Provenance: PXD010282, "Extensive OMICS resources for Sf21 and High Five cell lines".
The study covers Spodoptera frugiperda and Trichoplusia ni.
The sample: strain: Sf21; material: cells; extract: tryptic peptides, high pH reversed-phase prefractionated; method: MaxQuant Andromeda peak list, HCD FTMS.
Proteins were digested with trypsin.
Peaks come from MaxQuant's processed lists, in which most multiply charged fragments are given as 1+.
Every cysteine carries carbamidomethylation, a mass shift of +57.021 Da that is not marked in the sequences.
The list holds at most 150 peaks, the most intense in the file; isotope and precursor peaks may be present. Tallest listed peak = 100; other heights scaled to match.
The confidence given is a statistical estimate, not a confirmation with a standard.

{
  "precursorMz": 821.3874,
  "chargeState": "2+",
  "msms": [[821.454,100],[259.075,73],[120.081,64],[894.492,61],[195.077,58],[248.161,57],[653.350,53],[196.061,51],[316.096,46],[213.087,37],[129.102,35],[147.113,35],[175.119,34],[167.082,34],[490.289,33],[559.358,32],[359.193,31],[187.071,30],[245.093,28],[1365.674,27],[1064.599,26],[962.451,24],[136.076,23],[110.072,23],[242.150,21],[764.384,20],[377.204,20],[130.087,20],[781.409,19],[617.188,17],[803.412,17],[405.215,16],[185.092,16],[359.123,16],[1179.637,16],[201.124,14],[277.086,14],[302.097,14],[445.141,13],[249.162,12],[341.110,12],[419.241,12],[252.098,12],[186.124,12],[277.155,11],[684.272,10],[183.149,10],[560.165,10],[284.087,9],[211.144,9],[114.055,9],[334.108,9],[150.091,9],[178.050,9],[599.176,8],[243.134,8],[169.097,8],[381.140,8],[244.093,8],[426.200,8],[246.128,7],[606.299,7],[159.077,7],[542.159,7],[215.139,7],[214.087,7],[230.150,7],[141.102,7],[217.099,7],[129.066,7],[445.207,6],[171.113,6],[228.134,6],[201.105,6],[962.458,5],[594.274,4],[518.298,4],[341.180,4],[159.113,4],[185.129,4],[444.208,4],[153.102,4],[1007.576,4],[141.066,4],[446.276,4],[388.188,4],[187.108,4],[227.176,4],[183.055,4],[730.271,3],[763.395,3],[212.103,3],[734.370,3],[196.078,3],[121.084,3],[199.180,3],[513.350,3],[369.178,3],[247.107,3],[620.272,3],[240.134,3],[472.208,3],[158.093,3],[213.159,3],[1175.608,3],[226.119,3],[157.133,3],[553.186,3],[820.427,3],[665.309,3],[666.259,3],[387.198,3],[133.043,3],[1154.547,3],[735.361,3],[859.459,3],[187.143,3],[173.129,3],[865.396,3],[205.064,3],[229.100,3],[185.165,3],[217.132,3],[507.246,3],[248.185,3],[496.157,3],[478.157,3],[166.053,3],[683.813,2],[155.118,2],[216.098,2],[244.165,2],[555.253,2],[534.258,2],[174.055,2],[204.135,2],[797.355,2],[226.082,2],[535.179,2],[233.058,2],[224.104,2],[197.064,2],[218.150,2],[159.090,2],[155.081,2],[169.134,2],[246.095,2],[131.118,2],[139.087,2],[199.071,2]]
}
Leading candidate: EM[Oxidation]GEDGILQYLETK
Assignment confidence: very strong, 99%
Close rivals: none close
Mods: oxidation on M2
Formula: C70H112N16O27S
Precursor error: -0.1 ppm
Cleavages seen: 12 of 13
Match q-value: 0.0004
Source protein: SFRICE_004313 (SFRICE_004313, A0A2H1VID4)
Precursor neutral mass: 1640.760 Da
Residues the ladder does not order: E1-M2
Peak labels:
b2-H2O: 259.075
y7: 894.492
y2: 248.161
y5: 653.350
b3-H2O: 316.096
b2-CH4SO: 213.087
y1-H2O: 129.102
y1: 147.113
y4: 490.289
y3-H2O: 359.193
internal GE: 187.071
y12: 1365.674
y9: 1064.599
immonium Y: 136.076
internal LQ: 242.150
y6-NH3: 764.384
y3: 377.204
y1-NH3: 130.087
y6: 781.409
b6-H2O: 617.188
internal LQY: 405.215
internal GEDG: 359.123
y10: 1179.637
b2: 277.086
internal GED: 302.097
b4-H2O: 445.141
y2 isotope: 249.162
internal YL: 277.155
b5-H2O: 560.165
internal GED-H2O: 284.087
b3: 334.108
internal LE: 243.134
internal GE-CO: 159.077
internal LE-CO: 215.139
y2-H2O: 230.150
internal GI: 171.113
internal ILQY: 518.298
y8: 1007.576
internal IL: 227.176
b7-H2O: 730.271
y6-H2O: 763.395
internal IL-CO: 199.180
internal M[Oxidation]G: 205.064
internal YLET: 507.246
internal QYLE: 534.258